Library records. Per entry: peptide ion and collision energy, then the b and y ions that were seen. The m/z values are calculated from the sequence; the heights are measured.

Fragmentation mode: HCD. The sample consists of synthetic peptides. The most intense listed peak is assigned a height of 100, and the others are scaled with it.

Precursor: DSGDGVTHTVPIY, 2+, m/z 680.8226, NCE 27
392.218=100% y3
969.427=72% b10
182.081=46% y1
533.744=33% b11 2+
870.359=19% b9
1179.564=18% b12
295.165=11% y2
203.066=9% b2
485.217=9% b10 2+
375.115=5% b4
769.311=5% b8
830.441=4% y7
435.683=4% b9 2+
986.531=3% y9
590.286=3% b12 2+
531.205=3% b6
1066.480=3% b11
1158.579=3% y11
432.136=2% b5
260.088=2% b3
491.286=1% y4
632.252=1% b7
1101.557=1% y10
729.393=1% y6
929.509=1% y8

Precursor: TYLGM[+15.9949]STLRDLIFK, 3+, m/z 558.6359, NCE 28
705.395=100% y12 2+
648.853=40% y11 2+
265.118=24% b2
294.181=8% y2
786.926=8% y13 2+
147.113=4% y1
620.342=2% y10 2+
520.349=2% y4
378.202=2% b3
546.824=1% y9 2+
407.265=1% y3
396.242=1% y6 2+

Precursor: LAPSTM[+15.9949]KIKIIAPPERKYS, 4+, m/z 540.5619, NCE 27
659.040=100% y17 3+
185.128=23% b2
438.732=15% y7 2+
550.331=15% b10 2+
626.689=11% y16 3+
876.457=10% y7
106.050=10% y1
682.719=7% y18 3+
587.335=4% y10 2+
474.251=4% y8 2+
597.678=3% y15 3+
779.405=3% y6
530.793=3% y9 2+
947.495=3% y8
277.158=2% y4 2+
651.382=2% y11 2+
1060.579=1% y9
553.309=1% y4
493.789=1% b9 2+
434.591=1% y11 3+
269.113=1% y2
282.181=1% b3

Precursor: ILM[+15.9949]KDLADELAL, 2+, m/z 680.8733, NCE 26
523.265=100% b9 2+
1045.523=90% b9
579.807=61% b10 2+
203.139=46% y2
1158.608=29% b10
615.326=21% b11 2+
132.102=13% y1
801.454=13% b7
227.175=13% b2
730.417=11% b6
916.481=11% b8
458.744=9% b8 2+
1229.645=8% b11
374.211=7% b3
1134.571=6% y10
617.333=5% b5
316.223=5% y3
987.536=4% y9
494.271=2% y9 2+
1247.655=2% y11
631.330=2% y6
445.266=1% y4
624.331=1% y11 2+
502.306=1% b4
560.293=1% y5

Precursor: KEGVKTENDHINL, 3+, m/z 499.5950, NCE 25
626.320=100% b11 2+
569.778=79% b10 2+
684.841=73% y12 2+
246.145=62% y2
683.341=34% b12 2+
620.320=30% y11 2+
132.102=22% y1
359.229=10% y3
478.228=6% y8 2+
386.714=6% b7 2+
725.358=5% y6
501.249=5% b9 2+
611.315=4% y5
258.145=3% b2
496.288=3% y4
854.400=2% y7
955.448=2% y8
414.235=2% b4
322.192=2% b6 2+
443.735=1% b8 2+

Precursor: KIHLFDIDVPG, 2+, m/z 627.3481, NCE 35
173.092=100% y2
982.536=19% b8
1081.604=15% b9
491.771=7% b8 2+
754.425=5% b6
1012.510=5% y9
379.245=4% b3
1125.594=4% y10
867.509=3% b7
639.398=3% b5
377.716=2% b6 2+
434.258=2% b7 2+
272.160=2% y3
242.186=2% b2
541.306=1% b9 2+

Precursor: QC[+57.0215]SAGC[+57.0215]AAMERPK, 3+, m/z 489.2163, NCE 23
589.276=100% y11 2+
510.242=55% y9 2+
545.760=24% y10 2+
660.350=17% y5
731.387=11% y6
529.309=9% y4
669.292=7% y12 2+
366.197=6% y6 2+
401.716=5% y7 2+
481.731=5% y8 2+
330.679=5% y5 2+
735.255=5% b7
802.424=5% y7
289.096=4% b2
664.218=3% b6
400.267=3% y3
200.637=2% y3 2+
806.292=1% b8
244.166=1% y2
147.113=1% y1